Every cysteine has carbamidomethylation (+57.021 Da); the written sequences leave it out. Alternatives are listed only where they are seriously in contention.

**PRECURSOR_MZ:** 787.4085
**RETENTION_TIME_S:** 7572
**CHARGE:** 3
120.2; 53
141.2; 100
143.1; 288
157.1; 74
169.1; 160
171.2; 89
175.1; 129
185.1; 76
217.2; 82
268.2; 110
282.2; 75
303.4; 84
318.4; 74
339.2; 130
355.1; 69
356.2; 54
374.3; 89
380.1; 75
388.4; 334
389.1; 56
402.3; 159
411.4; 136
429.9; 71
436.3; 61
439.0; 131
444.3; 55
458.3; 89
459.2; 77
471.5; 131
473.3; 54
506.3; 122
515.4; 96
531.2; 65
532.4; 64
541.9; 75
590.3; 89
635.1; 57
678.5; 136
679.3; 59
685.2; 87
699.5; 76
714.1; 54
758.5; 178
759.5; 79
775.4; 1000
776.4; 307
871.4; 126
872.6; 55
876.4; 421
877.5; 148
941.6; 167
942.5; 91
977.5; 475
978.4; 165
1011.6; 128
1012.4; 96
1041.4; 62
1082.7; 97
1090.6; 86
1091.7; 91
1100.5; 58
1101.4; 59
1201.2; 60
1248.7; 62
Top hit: GIPALEEW(+31.99)LASALTTPFEVQR
P(correct): 0.80
Also possible: anything else (0.20)
Measured neutral mass: 2359.204 Da
Ion assignments:
m/z 120.2: F immonium
m/z 143.1: a2
m/z 157.1: y1-H2O
m/z 171.2: b2
m/z 175.1: y1
m/z 268.2: b3
m/z 303.4: y2
m/z 339.2: b4
m/z 388.4: y6++
m/z 402.3: y3
m/z 439.0: y7++
m/z 531.2: y4
m/z 678.5: y5
m/z 679.3: y5 iso1
m/z 758.5: y6-NH3
m/z 759.5: y6-NH3 iso1
m/z 775.4: y6
m/z 776.4: y6 iso1
m/z 876.4: y7
m/z 877.5: y7 iso1
m/z 977.5: y8
m/z 978.4: y8 iso1
m/z 1011.6: y17++
m/z 1041.4: b9
m/z 1090.6: y9
m/z 1248.7: y11

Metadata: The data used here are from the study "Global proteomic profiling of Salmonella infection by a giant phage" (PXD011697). The digestion used trypsin. Recorded on Orbitrap Fusion Lumos. Low-resolution MS/MS; allow 0.5 m/z on fragment masses.